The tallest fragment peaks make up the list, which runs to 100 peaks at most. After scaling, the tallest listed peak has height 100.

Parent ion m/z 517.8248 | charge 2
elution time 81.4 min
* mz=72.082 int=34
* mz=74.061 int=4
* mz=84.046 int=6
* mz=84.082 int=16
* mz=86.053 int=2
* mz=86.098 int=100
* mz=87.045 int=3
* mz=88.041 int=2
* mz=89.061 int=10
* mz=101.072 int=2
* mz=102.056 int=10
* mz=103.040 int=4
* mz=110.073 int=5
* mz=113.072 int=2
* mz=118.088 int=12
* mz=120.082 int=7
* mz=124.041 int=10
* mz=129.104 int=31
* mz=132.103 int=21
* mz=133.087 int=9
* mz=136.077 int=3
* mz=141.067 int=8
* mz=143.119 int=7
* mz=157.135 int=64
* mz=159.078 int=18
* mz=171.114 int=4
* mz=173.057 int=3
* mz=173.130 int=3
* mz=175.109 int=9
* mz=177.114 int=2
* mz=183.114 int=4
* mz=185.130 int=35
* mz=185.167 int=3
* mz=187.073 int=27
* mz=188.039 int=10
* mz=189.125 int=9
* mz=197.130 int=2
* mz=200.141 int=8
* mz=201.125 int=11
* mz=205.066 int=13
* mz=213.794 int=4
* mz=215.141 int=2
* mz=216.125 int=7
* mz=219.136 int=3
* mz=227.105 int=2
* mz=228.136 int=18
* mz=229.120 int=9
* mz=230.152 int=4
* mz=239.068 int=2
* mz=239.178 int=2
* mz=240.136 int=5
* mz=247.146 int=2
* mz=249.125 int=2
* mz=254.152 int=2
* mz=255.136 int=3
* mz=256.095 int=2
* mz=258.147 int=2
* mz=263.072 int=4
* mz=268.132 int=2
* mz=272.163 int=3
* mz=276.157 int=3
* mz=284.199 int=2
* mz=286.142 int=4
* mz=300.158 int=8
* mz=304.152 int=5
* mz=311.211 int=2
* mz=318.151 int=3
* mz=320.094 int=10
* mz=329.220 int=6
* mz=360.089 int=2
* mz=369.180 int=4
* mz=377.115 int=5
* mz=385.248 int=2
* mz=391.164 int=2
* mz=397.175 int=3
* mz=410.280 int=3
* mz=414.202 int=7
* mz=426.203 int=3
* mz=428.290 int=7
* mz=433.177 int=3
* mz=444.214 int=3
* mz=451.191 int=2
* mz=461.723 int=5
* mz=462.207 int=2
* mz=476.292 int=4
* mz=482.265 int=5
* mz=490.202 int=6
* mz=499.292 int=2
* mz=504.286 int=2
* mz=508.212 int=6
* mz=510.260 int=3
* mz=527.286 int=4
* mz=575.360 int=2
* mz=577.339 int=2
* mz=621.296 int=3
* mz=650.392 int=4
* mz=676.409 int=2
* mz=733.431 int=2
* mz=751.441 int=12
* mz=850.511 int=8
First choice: ALVTKVFTGV
Confidence: 90%
Other contenders: none
Elemental formula: C49H83N11O13; Theoretical neutral mass: 1033.6172 Da; Mass error: +17.3 ppm; Share of listed intensity explained: 44%; Backbone bonds with an ion: 6 of 9; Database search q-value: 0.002; Protein: Cationic amino acid transporter 3 (SLC7A3, Q8WY07); Protein positions: 187-196; Protein's organism: Homo sapiens; Order not shown by the fragments: A1-L2, K5-F7
Explained peaks: L/I immonium (86.10), a2 (157.14), b2 (185.13), V immonium (72.08), K-NH3 immonium (84.08), y1 (118.09), y7 (751.44), y2 (175.11), y8 (850.51), internal-VTKV (428.29), F immonium (120.08), internal-VTK (329.22), y6 (650.39), internal-TKVF (476.29), T immonium (74.06), y3 (276.16), b4 (385.25), b3 (284.20), y5-H2O (504.29), y3-H2O (258.15), y7-H2O (733.43), internal-VTK-H2O (311.21)

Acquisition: The specimen is from Homo sapiens. Sample conditions: strain: HAP1; material: cultured cells; extract: HLA class I immunopeptides (W6/32 immunoprecipitation). The peptides were analyzed without enzymatic digestion. Fragmentation: HCD; instrument: Q Exactive HF.